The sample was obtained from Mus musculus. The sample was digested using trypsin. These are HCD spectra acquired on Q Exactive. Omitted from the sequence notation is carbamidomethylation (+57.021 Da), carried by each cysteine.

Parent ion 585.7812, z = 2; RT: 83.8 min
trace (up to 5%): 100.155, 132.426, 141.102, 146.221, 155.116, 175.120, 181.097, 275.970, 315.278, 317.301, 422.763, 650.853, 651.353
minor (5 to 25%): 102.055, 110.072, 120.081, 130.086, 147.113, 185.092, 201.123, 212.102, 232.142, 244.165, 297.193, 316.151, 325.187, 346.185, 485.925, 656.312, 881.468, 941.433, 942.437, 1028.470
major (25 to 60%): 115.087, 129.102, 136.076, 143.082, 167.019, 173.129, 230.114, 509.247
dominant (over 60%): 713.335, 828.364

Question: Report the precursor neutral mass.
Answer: With 1.00728 as the proton mass, (m/z − 1.00728) × 2 = 1169.548 Da.

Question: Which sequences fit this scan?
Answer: AASLDGFYNGR
Posterior probability: 99%
Alternative assignments: none in contention

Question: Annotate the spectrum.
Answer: 828.364 = y7, 713.335 = y6, 143.082 = b2, 173.129 = internal SL-CO, 230.114 = b3, 136.076 = Imm-Y, 115.087 = a2, 509.247 = y4, 212.102 = b3-H2O, 1028.470 = y9, 201.123 = internal SL, 120.081 = Imm-F, 325.187 = b4-H2O, 942.437 = y8 iso1, 656.312 = y5, 346.185 = y3, 941.433 = y8, 316.151 = internal SLD, 232.142 = y2, 175.120 = y1

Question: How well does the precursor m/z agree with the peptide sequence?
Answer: The theoretical value, m/z 585.7805, yields a relative error of +1.1 ppm.

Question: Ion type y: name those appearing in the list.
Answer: y1, y2, y3, y4, y5, y6, y7, y8 and y9.

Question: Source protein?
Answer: Seizure protein 6 (Sez6, Q7TSK2), residues 894 to 904.